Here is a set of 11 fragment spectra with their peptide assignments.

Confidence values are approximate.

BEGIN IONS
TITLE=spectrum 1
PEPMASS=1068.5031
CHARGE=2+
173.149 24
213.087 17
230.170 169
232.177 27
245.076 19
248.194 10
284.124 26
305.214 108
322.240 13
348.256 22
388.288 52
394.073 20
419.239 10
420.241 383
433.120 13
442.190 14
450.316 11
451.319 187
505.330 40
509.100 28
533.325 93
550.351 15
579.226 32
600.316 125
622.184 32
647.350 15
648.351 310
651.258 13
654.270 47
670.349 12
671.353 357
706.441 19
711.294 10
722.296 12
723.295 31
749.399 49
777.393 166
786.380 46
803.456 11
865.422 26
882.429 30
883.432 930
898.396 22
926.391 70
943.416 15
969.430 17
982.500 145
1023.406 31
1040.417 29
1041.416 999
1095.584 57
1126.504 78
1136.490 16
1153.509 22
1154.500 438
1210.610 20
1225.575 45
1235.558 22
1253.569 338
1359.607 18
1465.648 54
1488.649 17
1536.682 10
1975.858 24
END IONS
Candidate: [+304.2071]-DIDEC[+45.9877]DIVPDAC[+45.9877]K[+304.2071]
P(correct): 90%
Source protein: EGF-containing fibulin-like extracellular matrix protein 1 (Efemp1, Q8BPB5); Taxon: Mus musculus
Peak identities: 451.319 y1 | 600.316 y2 | 671.353 y3 | 786.380 y4 | 883.432 y5 | 982.500 y6 | 1095.584 y7 | 1210.610 y8 | 1359.607 y9 | 1488.649 y10 | 420.241 b1 | 533.325 b2 | 648.351 b3 | 777.393 b4 | 926.391 b5 | 1041.416 b6 | 1154.500 b7 | 1253.569 b8 | 1465.648 b10 | 1536.682 b11 | 865.422 y5-18 | 1023.406 b6-18 | 1136.490 b7-18 | 1235.558 b8-18 | 505.330 a2 | 749.399 a4 | 898.396 a5 | 1126.504 a7 | 1225.575 a8 | 213.087 internal PD | 245.076 internal DE | 284.124 internal PDA | 394.073 internal DEC[+45.9877] | 433.120 internal PDAC[+45.9877] | 509.100 internal DEC[+45.9877]D | 305.214 whole tag

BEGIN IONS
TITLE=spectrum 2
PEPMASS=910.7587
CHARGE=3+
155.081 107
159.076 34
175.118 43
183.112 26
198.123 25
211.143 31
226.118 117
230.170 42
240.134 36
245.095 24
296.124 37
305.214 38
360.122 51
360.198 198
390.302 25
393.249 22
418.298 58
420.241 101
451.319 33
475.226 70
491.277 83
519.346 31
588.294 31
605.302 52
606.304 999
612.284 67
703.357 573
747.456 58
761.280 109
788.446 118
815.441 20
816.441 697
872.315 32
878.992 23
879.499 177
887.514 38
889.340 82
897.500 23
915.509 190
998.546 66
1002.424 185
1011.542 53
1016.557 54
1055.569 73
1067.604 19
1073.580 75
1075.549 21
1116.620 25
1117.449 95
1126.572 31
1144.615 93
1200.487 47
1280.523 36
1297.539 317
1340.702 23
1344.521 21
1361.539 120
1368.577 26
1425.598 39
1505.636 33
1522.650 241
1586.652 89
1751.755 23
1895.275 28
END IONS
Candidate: [+304.2071]-DADPLVTGAPGAPM[+15.9949]DLQC[+45.9877]HDANR
P(correct): 90%
Source protein: Myomesin 2 (Myom2, Q14BI5); Taxon: Mus musculus
Peak identities: 175.118 y1 | 360.198 y3 | 475.226 y4 | 612.284 y5 | 761.280 y6 | 889.340 y7 | 1002.424 y8 | 1117.449 y9 | 1361.539 y11 | 1586.652 y14 | 420.241 b1 | 491.277 b2 | 606.304 b3 | 703.357 b4 | 816.441 b5 | 915.509 b6 | 1016.557 b7 | 1073.580 b8 | 1144.615 b9 | 872.315 y7-17 | 1200.487 y10-64 | 1297.539 y11-64 | 1344.521 y11-17 | 1368.577 y12-64 | 1425.598 y13-64 | 1522.650 y14-64 | 1751.755 y17-64 | 588.294 b3-18 | 897.500 b6-18 | 998.546 b7-18 | 1055.569 b8-18 | 788.446 a5 | 887.514 a6 | 1116.620 a9 | 155.081 internal PG | 159.076 internal TG | 211.143 internal PL | 226.118 internal GAP | 245.095 internal PM[+15.9949] | 360.122 internal PM[+15.9949]D | 305.214 whole tag

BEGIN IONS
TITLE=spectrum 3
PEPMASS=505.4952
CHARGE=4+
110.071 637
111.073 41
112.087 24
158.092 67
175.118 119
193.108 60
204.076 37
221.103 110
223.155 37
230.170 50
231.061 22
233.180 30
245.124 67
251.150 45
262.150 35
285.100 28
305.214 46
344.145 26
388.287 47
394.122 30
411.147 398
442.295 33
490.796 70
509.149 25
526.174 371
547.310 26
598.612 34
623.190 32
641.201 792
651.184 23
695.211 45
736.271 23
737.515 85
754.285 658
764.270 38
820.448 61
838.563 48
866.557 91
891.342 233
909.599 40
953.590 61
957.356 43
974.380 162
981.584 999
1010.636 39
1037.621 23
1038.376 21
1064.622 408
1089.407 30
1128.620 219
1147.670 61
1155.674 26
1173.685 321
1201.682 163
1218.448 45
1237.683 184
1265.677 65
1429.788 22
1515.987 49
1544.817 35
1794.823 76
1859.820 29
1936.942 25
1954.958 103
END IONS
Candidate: [+304.2071]-K[+304.2071]EDM[+15.9949]HLDDC[+45.9877]SR
P(correct): 90%
Source protein: Sarcoplasmic/endoplasmic reticulum calcium ATPase 3 (Atp2a3, Q64518); Taxon: Mus musculus
Peak identities: 175.118 y1 | 262.150 y2 | 411.147 y3 | 526.174 y4 | 641.201 y5 | 754.285 y6 | 891.342 y7 | 1038.376 y8 | 737.515 b1 | 866.557 b2 | 981.584 b3 | 1128.620 b4 | 1265.677 b5 | 158.092 y1-17 | 245.124 y2-17 | 394.122 y3-17 | 509.149 y4-17 | 623.190 y5-18 | 736.271 y6-18 | 974.380 y8-64 | 1089.407 y9-64 | 1218.448 y10-64 | 1064.622 b4-64 | 1201.682 b5-64 | 1429.788 b7-64 | 1544.817 b8-64 | 838.563 a2 | 953.590 a3 | 1237.683 a5 | 223.155 internal HL-28 | 231.061 internal DD | 251.150 internal HL | 285.100 internal M[+15.9949]H | 344.145 internal LDD | 110.071 imm. H | 112.087 imm. R-17 | 305.214 whole tag | 111.073 imm. H 13C

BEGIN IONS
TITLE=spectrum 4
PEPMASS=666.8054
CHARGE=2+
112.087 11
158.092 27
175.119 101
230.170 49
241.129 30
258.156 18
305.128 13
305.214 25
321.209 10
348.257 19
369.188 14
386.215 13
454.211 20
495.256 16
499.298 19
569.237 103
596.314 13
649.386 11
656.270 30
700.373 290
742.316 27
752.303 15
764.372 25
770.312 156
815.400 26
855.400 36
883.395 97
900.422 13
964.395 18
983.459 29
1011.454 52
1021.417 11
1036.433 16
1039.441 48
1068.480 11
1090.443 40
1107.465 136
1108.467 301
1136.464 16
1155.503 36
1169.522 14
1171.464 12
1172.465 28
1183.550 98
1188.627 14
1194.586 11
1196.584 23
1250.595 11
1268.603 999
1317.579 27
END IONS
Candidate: [+304.2071]-C[+45.9877]DSNLQM[+15.9949]R
P(correct): 90%
Source protein: Integrin alpha-3 (Itga3, Q62470); Taxon: Mus musculus
Peak identities: 175.119 y1 | 764.372 y6 | 454.211 b1 | 569.237 b2 | 656.270 b3 | 770.312 b4 | 883.395 b5 | 1011.454 b6 | 158.092 y1-17 | 258.156 y2-64 | 305.128 y2-17 | 386.215 y3-64 | 499.298 y4-64 | 700.373 y6-64 | 815.400 y7-64 | 752.303 b4-18 | 742.316 a4 | 855.400 a5 | 983.459 a6 | 112.087 imm. R-17 | 305.214 whole tag

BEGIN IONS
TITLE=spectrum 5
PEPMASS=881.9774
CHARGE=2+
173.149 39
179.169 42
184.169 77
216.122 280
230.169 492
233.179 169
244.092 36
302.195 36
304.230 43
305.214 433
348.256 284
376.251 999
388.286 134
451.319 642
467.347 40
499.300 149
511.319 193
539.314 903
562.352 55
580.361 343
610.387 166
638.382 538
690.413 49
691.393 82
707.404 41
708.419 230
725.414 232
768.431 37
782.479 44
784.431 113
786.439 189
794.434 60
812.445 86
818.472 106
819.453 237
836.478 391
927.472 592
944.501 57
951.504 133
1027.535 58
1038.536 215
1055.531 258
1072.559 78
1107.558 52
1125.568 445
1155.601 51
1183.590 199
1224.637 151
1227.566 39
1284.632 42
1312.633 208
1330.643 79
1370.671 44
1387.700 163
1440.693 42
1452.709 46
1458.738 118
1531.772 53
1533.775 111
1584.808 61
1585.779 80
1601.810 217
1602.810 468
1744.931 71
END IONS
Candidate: (+304.21)-AYVSSDQQEK(+304.21)
P(correct): 99%
Modifications: a TMTpro tag on the N-terminus and a TMTpro tag on K10; Molecular formula: C64[13C]14H125N15[15N]4O26; Matched intensity: 72%; Cleavages seen: 9 of 9; Source protein: Intraflagellar transport protein 81 homolog (Ift81, O35594); Taxon: Mus musculus
Peak identities: 451.319 y1 | 580.361 y2 | 708.419 y3 | 836.478 y4 | 951.504 y5 | 1038.536 y6 | 1125.568 y7 | 1224.637 y8 | 1387.700 y9 | 376.251 b1 | 539.314 b2 | 638.382 b3 | 725.414 b4 | 812.445 b5 | 927.472 b6 | 1055.531 b7 | 1183.590 b8 | 1312.633 b9 | 562.352 y2-18 | 690.413 y3-18 | 691.393 y3-17 | 818.472 y4-18 | 819.453 y4-17 | 1107.558 y7-18 | 1370.671 y9-17 | 707.404 b4-18 | 794.434 b5-18 | 348.256 a1 | 511.319 a2 | 610.387 a3 | 1027.535 a7 | 1155.601 a8 | 1284.632 a9 | 244.092 internal DQ | 305.214 whole tag

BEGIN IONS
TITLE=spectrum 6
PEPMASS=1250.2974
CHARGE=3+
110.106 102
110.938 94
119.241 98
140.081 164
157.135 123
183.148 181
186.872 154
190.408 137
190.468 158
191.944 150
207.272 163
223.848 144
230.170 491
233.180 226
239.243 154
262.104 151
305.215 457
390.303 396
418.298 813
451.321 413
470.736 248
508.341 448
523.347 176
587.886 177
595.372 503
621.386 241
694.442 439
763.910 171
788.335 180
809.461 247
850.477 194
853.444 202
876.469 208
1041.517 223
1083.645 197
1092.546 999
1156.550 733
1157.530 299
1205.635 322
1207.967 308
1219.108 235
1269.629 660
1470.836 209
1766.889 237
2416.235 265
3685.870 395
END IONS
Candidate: [+304.2071]-LM[+15.9949]SSNSTDLPLNIEC[+45.9877]FM[+15.9949]NDK[+304.2071]DVSGK[+304.2071]
P(correct): 90%
Source protein: Heat shock protein 105 kDa (Hsph1, Q61699); Taxon: Mus musculus
Peak identities: 451.321 y1 | 508.341 y2 | 595.372 y3 | 694.442 y4 | 809.461 y5 | 621.386 y6^2+ | 1470.836 y8 | 418.298 b1 | 853.444 b5 | 1041.517 b7 | 1156.550 b8 | 1269.629 b9 | 2416.235 y16-64 | 876.469 b6-64 | 1092.546 b8-64 | 1205.635 b9-64 | 390.303 a1 | 305.215 whole tag

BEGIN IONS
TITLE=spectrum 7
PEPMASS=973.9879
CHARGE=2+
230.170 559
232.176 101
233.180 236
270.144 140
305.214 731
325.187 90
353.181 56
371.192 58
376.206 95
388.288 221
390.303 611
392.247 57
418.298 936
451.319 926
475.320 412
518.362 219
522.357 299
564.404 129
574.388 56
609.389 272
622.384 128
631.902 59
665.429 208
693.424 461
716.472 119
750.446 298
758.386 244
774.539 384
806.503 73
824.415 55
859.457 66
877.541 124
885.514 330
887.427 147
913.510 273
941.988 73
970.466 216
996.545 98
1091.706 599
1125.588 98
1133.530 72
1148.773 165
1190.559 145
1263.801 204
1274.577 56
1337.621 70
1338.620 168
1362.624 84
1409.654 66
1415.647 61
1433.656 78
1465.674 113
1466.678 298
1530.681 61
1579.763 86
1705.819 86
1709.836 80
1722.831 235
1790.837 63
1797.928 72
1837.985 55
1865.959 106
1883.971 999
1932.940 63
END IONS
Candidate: [+304.2071]-IGAFGYM[+15.9949]EC[+45.9877]SAK[+304.2071]
P(correct): 90%
Source protein: Transforming protein RhoA (Rhoa, Q9QUI0); Taxon: Mus musculus
Peak identities: 451.319 y1 | 522.357 y2 | 609.389 y3 | 758.386 y4 | 887.427 y5 | 418.298 b1 | 475.320 b2 | 693.424 b4 | 750.446 b5 | 913.510 b6 | 970.466 y6-64 | 1133.530 y7-64 | 1337.621 y9-64 | 1465.674 y11-64 | 996.545 b7-64 | 1125.588 b8-64 | 390.303 a1 | 518.362 a3 | 665.429 a4 | 885.514 a6 | 941.988 prec-64^2+ | 305.214 whole tag

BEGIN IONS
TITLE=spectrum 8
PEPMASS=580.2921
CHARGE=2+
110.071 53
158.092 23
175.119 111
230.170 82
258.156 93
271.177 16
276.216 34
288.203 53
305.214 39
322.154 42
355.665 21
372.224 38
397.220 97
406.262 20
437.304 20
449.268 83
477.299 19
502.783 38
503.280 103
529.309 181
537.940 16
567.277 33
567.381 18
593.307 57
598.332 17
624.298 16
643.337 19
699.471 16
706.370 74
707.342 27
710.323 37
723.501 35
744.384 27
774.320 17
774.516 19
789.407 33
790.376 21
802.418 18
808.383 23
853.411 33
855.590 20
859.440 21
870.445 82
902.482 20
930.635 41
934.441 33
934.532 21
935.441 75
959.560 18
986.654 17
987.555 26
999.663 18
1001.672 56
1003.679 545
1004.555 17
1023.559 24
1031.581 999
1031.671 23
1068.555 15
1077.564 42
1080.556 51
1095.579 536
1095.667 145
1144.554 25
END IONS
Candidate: (+304.21)-M(+15.99)DGM(+15.99)TIR
P(correct): 90%
Modifications: a TMTpro tag on the N-terminus, oxidation on M1 and oxidation on M4; Molecular formula: C40[13C]7H83N11[15N]2O16S2; Matched intensity: 15%; Cleavages seen: 4 of 6; Source protein: Spliceosome associated factor 3, U4/U6 recycling protein (Sart3, Q9JLI8); Taxon: Mus musculus
Peak identities: 175.119 y1 | 288.203 y2 | 593.307 y5 | 567.277 b2 | 624.298 b3 | 158.092 y1-17 | 271.177 y2-17 | 372.224 y3-17 | 529.309 y5-64 | 503.280 b2-64 | 808.383 b5-64 | 305.214 whole tag

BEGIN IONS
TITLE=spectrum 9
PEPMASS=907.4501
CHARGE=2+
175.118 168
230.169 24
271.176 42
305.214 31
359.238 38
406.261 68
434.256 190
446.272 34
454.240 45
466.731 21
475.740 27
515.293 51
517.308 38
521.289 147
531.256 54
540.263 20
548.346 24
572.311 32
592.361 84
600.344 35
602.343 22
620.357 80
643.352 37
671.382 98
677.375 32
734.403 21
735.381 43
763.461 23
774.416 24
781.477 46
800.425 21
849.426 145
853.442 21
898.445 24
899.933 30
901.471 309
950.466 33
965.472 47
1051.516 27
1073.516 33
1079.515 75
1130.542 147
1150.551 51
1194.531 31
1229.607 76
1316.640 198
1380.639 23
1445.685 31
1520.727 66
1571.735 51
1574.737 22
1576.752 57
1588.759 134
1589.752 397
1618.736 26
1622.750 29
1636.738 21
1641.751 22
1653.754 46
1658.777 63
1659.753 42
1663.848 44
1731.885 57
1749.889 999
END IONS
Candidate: (+304.21)-ESVGGDTEAM(+15.99)ASALR
P(correct): 99%
Modifications: a TMTpro tag on the N-terminus and oxidation on M10; Molecular formula: C67[13C]7H125N19[15N]2O29S; Matched intensity: 48%; Cleavages seen: 13 of 14; Source protein: Mannose-6-phosphate isomerase (Mpi, Q924M7); Taxon: Mus musculus
Peak identities: 175.118 y1 | 359.238 y3 | 446.272 y4 | 517.308 y5 | 735.381 y7 | 965.472 y9 | 1194.531 y12 | 1380.639 y14 | 434.256 b1 | 521.289 b2 | 620.357 b3 | 677.375 b4 | 734.403 b5 | 849.426 b6 | 950.466 b7 | 1079.515 b8 | 1150.551 b9 | 271.176 y2-17 | 600.344 y6-64 | 671.382 y7-64 | 800.425 y8-64 | 901.471 y9-64 | 1073.516 y11-64 | 1130.542 y12-64 | 1229.607 y13-64 | 1316.640 y14-64 | 602.343 b3-18 | 406.261 a1 | 592.361 a3 | 1051.516 a8 | 898.445 prec-18^2+ | 305.214 whole tag

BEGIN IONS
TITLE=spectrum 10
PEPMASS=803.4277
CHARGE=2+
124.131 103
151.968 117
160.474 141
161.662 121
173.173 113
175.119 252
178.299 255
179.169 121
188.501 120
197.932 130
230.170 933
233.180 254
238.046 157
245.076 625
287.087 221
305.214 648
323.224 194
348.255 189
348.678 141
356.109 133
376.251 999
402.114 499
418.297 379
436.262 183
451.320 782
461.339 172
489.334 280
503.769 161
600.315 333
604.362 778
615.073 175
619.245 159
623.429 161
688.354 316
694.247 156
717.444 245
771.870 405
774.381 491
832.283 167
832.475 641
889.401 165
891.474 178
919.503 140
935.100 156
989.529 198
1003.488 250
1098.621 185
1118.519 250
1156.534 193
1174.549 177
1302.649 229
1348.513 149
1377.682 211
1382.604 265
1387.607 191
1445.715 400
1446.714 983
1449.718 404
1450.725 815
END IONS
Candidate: [+304.2071]-ALDLDSSC[+45.9877]K[+304.2071]
P(correct): 90%
Source protein: Stress-induced-phosphoprotein 1 (Stip1, Q60864); Taxon: Mus musculus
Peak identities: 451.320 y1 | 600.315 y2 | 774.381 y4 | 889.401 y5 | 376.251 b1 | 489.334 b2 | 604.362 b3 | 717.444 b4 | 832.475 b5 | 919.503 b6 | 348.255 a1 | 461.339 a2 | 305.214 whole tag

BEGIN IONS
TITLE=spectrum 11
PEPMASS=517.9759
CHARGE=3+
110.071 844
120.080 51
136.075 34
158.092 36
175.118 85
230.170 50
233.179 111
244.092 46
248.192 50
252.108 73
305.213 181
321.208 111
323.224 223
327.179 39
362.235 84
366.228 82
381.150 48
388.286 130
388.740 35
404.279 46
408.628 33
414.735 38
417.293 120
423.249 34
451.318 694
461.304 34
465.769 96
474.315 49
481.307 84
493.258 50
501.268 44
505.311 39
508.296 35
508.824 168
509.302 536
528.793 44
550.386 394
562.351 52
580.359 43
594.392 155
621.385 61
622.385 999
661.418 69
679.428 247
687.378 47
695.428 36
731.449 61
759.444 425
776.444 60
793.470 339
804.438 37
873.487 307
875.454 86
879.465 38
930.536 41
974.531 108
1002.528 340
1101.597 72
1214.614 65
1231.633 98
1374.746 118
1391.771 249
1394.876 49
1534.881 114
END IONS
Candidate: (+304.21)-GFLHNEVK(+304.21)
P(correct): 99%
Modifications: a TMTpro tag on the N-terminus and a TMTpro tag on K8; Molecular formula: C59[13C]14H116N14[15N]4O18; Matched intensity: 70%; Cleavages seen: 7 of 7; Source protein: Proteoglycan 4 (Prg4, Q9JM99); Taxon: Mus musculus
Peak identities: 451.318 y1 | 550.386 y2 | 679.428 y3 | 793.470 y4 | 930.536 y5 | 465.769 y5^2+ | 362.235 b1 | 509.302 b2 | 622.385 b3 | 759.444 b4 | 873.487 b5 | 1002.528 b6 | 1101.597 b7 | 661.418 y3-18 | 776.444 y4-17 | 493.258 b6-17^2+ | 481.307 a2 | 594.392 a3 | 731.449 a4 | 974.531 a6 | 244.092 internal NE | 252.108 internal HN | 381.150 internal HNE | 110.071 imm. H | 120.080 imm. F | 305.213 whole tag

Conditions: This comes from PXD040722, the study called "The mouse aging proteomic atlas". Organism of origin: Mus musculus. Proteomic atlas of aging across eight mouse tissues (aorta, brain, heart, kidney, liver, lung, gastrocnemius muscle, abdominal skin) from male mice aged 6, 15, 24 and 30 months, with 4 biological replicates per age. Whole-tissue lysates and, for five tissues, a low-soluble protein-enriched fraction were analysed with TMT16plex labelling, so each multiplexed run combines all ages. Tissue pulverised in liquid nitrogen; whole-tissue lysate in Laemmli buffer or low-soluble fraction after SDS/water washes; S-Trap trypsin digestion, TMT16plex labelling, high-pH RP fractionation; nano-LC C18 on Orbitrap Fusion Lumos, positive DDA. Digestion: trypsin. MS used: Orbitrap Fusion Lumos.